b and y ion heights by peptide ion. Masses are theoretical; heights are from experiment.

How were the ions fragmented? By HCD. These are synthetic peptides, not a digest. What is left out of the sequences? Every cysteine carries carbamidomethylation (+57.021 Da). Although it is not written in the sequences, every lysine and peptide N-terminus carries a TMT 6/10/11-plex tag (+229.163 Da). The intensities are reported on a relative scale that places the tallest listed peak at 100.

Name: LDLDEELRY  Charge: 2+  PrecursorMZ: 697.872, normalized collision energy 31
182.081	6	y1
338.182	4	y2
343.254	17	b1
451.266	79	y3
458.281	56	b2
571.365	11	b3
580.309	19	y4
607.335	53	b8^2
686.392	100	b4
709.352	78	y5
815.435	41	b5
824.378	7	y6
937.463	43	y7
944.477	88	b6
1052.490	21	y8
1057.562	15	b7

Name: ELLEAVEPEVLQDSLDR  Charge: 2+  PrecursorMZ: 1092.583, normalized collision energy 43
175.119	67	y1
290.146	5	y2
359.213	100	b1
403.230	6	y3
472.297	73	b2
490.262	70	y4
585.381	43	b3
605.289	5	y5
714.424	71	b4
733.348	5	y6
785.461	59	b5
884.529	18	b6
945.500	8	y8
1013.572	21	b7
1171.595	31	y10
1470.743	6	y13

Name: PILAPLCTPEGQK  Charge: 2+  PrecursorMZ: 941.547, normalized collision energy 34
327.223	3	b1
376.276	27	y1
440.307	66	b2
504.334	6	y2
553.391	95	b3
561.356	31	y3
624.428	100	b4
629.837	3	y9^2
690.398	2	y4
721.481	2	b5
787.451	50	y5
834.565	6	b6
888.499	13	y6
994.596	6	b7
1048.529	11	y7
1095.643	6	b8
1161.614	4	y8
1258.666	51	y9
1321.739	2	b10
1329.703	17	y10
1442.787	6	y11
1506.819	1	b12
1555.872	1	y12

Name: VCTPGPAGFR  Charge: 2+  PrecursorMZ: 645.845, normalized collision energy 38
175.119	100	y1
322.187	7	y2
329.239	57	b1
379.209	8	y3
489.269	49	b2
547.299	11	y5
590.317	75	b3
604.320	9	y6
701.373	88	y7
744.391	65	b5
802.421	25	y8
912.481	17	b7
962.451	73	y9
969.503	28	b8
1116.571	17	b9

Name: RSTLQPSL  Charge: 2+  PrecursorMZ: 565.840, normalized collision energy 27
132.102	1	y1
219.134	8	y2
316.187	100	y3
344.221	2	b4^2
386.271	3	b1
408.250	63	b5^2
444.245	3	y4
456.777	22	b6^2
473.303	1	b2
500.293	61	b7^2
574.351	2	b3
687.435	7	b4
815.494	51	b5

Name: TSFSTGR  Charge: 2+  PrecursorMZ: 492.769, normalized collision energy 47
175.119	100	y1
232.140	11	y2
331.218	29	b1
333.188	11	y3
418.250	58	b2
420.220	12	y4
565.318	40	b3
567.289	8	y5
652.350	16	b4
654.321	12	y6
753.398	9	b5

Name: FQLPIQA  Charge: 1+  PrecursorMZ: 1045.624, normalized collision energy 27
218.114	2	y2
377.239	7	b1
428.250	11	y4
505.297	34	b2
541.334	7	y5
618.381	100	b3
669.393	2	y6
715.434	4	b4
828.518	19	b5
956.577	34	b6

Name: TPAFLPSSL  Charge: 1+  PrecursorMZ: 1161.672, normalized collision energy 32
219.134	1	y2
306.166	1	y3
331.218	47	b1
403.219	24	y4
499.308	28	b3
516.303	6	y5
646.376	100	b4
759.460	86	b5
831.461	10	y8
856.513	1	b6
943.545	4	b7
1030.577	4	b8

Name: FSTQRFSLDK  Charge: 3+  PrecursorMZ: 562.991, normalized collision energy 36
376.276	100	y1
377.239	17	b1
425.243	22	b5^2
464.271	14	b2
491.303	46	y2
498.777	2	b6^2
542.293	5	b7^2
561.827	3	y7^2
565.318	17	b3
598.835	4	b8^2
604.387	24	y3
612.351	5	y8^2
655.867	26	y9^2
656.348	79	b9^2
691.419	34	y4
693.377	13	b4
838.487	28	y5
849.478	2	b5
1310.727	3	y9
1311.689	7	b9

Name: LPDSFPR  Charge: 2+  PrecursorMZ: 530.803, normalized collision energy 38
175.119	13	y1
272.172	13	y2
343.254	54	b1
359.680	2	y6^2
419.240	2	y3
440.307	1	b2
506.272	100	y4
555.334	57	b3
621.299	2	y5
642.366	19	b4
718.352	39	y6
789.434	13	b5

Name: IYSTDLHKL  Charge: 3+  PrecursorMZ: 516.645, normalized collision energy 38
132.102	3	y1
245.184	1	y2^2
313.713	50	y3^2
343.254	22	b1
370.255	13	y4^2
427.768	2	y5^2
489.360	85	y2
506.318	11	b2
530.287	5	b7^2
593.350	11	b3
603.340	3	y8^2
626.419	27	y3
694.397	7	b4
739.503	3	y4
809.424	100	b5
854.530	2	y5
922.508	26	b6

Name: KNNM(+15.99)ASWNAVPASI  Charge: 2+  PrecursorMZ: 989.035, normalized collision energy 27
219.134	3	y2
387.224	36	y4
486.292	3	y5
653.853	2	b7^2
710.874	7	b8^2
746.393	42	b9^2
795.927	100	b10^2
879.972	5	b12^2
923.488	3	b13^2
1491.778	2	b9
1590.846	7	b10